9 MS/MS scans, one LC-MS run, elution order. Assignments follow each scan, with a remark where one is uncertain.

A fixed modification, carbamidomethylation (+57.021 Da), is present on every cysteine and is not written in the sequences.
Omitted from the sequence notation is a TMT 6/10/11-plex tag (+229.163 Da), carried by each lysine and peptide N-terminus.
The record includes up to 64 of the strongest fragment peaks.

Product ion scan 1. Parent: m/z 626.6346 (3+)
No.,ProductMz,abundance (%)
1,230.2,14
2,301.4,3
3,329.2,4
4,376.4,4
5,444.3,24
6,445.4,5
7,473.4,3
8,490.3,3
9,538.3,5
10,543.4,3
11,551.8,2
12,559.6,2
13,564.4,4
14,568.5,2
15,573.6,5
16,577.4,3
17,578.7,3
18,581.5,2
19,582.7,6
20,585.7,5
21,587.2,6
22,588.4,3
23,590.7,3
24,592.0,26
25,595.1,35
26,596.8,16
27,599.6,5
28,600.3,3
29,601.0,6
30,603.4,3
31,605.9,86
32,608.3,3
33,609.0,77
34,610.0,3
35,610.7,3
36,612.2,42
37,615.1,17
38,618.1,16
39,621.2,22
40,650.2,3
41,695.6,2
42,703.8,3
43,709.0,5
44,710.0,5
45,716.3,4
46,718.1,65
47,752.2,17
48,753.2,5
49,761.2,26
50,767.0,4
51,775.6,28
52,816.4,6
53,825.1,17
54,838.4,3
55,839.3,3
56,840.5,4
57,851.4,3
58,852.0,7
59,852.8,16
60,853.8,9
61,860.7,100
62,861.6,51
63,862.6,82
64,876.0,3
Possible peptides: unassigned

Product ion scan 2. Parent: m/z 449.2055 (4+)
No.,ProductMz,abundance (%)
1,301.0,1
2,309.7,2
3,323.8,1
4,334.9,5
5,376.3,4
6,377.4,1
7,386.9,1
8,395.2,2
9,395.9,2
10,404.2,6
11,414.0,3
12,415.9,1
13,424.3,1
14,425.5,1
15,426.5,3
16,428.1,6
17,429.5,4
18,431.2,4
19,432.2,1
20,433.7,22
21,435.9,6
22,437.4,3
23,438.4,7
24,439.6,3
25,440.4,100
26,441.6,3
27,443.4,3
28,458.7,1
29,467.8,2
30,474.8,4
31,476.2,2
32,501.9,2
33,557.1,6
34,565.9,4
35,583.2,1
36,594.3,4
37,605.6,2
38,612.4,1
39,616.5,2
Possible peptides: unknown

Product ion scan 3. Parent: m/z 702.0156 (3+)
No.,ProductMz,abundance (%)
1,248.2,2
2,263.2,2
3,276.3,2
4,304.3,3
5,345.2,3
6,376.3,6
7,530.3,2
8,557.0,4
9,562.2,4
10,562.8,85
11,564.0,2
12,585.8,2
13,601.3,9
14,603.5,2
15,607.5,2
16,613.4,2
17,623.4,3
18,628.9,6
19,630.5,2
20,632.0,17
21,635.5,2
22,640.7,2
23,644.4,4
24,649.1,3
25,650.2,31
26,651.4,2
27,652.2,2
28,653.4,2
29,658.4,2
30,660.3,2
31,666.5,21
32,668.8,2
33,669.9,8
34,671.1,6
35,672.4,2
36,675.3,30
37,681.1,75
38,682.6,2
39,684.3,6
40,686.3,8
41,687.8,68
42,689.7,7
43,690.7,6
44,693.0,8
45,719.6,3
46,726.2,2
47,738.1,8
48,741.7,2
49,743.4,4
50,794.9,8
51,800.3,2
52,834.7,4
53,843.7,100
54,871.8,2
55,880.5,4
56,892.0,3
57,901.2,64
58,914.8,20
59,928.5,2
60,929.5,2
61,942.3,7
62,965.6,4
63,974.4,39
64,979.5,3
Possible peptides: no reliable match

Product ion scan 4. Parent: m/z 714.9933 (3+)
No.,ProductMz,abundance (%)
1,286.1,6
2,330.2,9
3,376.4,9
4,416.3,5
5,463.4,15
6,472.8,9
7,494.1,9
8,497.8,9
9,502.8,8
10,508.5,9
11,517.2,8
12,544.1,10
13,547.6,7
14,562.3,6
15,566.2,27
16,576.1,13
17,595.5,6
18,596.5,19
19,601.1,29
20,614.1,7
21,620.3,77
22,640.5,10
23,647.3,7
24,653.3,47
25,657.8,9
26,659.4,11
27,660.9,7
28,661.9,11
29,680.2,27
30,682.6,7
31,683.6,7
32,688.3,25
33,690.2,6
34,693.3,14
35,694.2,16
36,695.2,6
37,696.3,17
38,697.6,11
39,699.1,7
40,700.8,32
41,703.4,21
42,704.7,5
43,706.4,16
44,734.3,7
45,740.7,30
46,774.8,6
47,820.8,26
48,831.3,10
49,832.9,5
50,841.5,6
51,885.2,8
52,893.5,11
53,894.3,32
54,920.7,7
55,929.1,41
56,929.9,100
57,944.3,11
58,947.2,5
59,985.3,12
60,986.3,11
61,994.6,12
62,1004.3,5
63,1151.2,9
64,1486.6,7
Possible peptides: no confident match

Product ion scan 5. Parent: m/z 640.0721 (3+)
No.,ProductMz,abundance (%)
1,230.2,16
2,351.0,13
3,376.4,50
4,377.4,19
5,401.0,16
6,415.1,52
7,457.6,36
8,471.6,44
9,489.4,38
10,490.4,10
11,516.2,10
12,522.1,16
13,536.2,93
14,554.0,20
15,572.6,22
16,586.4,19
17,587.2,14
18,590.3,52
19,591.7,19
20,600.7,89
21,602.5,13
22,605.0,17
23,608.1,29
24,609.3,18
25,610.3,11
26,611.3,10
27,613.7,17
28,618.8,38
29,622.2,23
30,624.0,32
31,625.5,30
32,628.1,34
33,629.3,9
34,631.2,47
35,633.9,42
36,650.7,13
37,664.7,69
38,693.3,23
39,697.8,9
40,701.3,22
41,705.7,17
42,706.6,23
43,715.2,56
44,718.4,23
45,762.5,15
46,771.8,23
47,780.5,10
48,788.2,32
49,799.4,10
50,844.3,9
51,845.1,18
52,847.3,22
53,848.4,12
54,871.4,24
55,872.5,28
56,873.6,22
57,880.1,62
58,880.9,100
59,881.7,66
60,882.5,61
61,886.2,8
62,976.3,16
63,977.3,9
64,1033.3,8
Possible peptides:
#1 LKQIEEQTIK via the M+1 peak (prob. 90%)
Peaks accounted for: 351.0 b2++, 376.4 y1, 415.1 b3++, 471.6 b4++, 489.4 y2, 490.4 y2 13C, 536.2 b5++, 590.3 y3, 600.7 b6++, 633.9 p-H2O+++, 664.7 b7++, 715.2 b8++, 718.4 y4, 771.8 b9++, 788.2 y9++

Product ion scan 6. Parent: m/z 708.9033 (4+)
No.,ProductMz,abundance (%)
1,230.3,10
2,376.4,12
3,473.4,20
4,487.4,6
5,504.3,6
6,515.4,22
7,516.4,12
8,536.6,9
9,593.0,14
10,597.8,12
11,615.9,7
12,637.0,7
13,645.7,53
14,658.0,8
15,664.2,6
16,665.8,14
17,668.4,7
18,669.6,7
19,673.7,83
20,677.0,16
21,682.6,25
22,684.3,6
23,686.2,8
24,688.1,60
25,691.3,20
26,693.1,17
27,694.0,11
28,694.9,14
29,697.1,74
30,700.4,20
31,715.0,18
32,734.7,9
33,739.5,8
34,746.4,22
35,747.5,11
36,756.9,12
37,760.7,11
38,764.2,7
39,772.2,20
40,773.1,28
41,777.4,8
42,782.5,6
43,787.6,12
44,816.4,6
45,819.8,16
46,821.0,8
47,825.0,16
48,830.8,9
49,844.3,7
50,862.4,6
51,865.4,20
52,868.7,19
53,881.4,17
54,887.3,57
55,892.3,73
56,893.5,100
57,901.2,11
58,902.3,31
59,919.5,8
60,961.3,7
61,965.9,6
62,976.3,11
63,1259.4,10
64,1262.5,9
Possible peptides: none found

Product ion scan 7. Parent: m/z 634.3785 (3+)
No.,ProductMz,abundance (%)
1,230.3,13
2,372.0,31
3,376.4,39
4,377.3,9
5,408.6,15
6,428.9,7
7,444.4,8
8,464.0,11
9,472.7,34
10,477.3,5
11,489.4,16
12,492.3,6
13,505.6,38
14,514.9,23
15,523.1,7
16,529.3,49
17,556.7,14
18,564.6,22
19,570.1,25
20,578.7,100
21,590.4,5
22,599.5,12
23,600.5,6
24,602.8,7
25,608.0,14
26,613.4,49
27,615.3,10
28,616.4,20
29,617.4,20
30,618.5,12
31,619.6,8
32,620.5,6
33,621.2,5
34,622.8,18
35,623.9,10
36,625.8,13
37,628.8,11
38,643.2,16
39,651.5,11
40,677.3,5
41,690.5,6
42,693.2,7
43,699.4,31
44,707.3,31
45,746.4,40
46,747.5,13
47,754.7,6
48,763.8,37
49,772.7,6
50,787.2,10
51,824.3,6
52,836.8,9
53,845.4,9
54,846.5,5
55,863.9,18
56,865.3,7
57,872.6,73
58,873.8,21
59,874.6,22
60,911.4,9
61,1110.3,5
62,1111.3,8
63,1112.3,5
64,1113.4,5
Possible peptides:
#1 RLQDLATQLQEK (prob. 50%)
Peaks accounted for: 372.0 b4++, 376.4 y1, 377.3 y1 13C, 464.0 b6++, 505.6 y2 or b7-H2O++, 578.7 b8++, 599.5 a3, 616.4 y3-NH3, 628.8 p-H2O+++, 699.4 b10++, 746.4 y4, 747.5 y4 13C, 754.7 b11-H2O++, 763.8 b11++, 874.6 y5

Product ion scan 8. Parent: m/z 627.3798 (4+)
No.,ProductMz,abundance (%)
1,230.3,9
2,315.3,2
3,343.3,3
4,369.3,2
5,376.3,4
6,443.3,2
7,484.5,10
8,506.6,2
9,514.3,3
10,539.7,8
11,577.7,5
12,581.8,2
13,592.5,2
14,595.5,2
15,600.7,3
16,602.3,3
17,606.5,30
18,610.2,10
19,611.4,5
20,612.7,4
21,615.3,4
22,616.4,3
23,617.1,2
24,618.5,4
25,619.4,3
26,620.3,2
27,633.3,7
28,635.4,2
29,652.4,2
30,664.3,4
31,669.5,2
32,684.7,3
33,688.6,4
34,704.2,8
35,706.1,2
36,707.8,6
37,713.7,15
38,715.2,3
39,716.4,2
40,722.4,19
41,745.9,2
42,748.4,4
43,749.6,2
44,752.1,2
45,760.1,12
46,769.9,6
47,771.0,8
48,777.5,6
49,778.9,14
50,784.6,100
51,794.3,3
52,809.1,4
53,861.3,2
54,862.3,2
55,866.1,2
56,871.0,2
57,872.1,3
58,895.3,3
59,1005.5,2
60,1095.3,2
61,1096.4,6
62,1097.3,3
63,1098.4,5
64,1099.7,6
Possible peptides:
#1 ITGYIIKYEKPGSPPR (prob. 95%)
Peaks accounted for: 343.3 b1, 484.5 y7++, 539.7 y10+++ or y8-H2O++, 610.2 y6, 611.4 y6 13C, 664.3 b4, 713.7 b13+++, 722.4 y15+++, 771.0 b9++, 777.5 b5, 809.1 y10++

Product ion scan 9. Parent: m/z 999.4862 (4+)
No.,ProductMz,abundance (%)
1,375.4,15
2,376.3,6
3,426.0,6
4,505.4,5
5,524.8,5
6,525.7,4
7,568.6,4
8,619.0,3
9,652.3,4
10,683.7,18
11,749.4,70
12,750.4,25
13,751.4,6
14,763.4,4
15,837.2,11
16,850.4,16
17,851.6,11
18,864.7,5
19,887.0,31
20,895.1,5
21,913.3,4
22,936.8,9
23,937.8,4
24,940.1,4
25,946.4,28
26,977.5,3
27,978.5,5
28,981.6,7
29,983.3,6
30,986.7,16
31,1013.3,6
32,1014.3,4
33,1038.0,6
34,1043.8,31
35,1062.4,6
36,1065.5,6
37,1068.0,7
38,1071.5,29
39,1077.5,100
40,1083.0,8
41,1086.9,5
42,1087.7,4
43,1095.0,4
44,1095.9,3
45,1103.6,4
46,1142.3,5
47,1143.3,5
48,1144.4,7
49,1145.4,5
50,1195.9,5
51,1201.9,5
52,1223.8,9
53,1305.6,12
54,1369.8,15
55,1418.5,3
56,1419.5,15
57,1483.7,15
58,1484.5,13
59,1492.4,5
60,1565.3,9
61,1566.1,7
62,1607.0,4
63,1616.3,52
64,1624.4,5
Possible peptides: unidentified

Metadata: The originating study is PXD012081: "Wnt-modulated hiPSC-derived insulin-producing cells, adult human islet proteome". Sample from Homo sapiens. enzyme=trypsin. Note that the data were acquired on Orbitrap Fusion with CID fragmentation. MS2 resolution: low (0.5 m/z tolerance).